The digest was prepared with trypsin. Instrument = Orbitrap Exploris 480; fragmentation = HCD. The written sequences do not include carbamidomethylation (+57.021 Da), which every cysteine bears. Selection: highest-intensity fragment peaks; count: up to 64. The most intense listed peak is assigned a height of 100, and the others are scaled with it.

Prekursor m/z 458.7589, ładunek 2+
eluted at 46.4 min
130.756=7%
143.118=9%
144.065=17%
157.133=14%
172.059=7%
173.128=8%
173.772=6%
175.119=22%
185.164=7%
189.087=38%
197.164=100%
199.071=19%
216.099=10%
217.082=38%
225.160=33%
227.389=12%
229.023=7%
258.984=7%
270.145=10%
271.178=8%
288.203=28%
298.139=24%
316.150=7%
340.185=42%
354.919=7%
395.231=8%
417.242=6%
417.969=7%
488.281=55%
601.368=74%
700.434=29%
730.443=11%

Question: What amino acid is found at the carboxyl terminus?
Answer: R = arginine.

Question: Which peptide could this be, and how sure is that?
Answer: DSLLAELR [0.99]

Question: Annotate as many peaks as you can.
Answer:
175.12  y1
271.18  y2-NH3
288.20  y2
298.14  b3-H2O
316.15  b3
417.24  y3
488.28  y4
601.37  y5

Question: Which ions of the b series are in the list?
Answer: b3.